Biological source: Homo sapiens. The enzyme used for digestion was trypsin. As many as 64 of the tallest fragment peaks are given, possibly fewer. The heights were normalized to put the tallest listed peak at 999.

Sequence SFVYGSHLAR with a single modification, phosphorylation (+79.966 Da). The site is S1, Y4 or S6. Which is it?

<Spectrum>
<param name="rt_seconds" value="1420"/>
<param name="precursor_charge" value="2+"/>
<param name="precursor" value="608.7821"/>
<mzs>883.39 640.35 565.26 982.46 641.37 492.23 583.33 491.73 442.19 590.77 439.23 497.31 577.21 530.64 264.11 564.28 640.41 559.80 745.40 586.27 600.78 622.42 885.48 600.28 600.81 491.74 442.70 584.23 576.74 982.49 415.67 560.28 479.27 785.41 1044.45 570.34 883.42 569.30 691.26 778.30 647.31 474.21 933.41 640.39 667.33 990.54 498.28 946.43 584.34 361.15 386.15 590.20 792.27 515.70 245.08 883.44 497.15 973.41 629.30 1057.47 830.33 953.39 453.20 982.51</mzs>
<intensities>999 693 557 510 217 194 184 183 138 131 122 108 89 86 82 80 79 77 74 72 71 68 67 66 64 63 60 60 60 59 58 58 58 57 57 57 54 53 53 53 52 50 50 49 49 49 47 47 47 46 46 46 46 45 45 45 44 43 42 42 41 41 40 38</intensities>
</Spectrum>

The modification is assigned to Y4: SFVY[Phospho]GSHLAR. Checked against b4 at 577.21, y5 at 583.33 and y6 at 640.35: Y4 fits, no fit for S6. Y4 fits y9++ at 565.26, y7 at 883.39 and y8 at 982.46; the alternative, S1, fails to.

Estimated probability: 99%
Peak identities:
442.19 → y7++
479.27 → y4-NH3
491.73 → y8++
492.23 → y8++ M+1
559.80 → precursor-H3PO4++
565.26 → y9++
577.21 → b4
583.33 → y5
640.35 → y6
883.39 → y7
953.39 → b8-H2O
982.46 → y8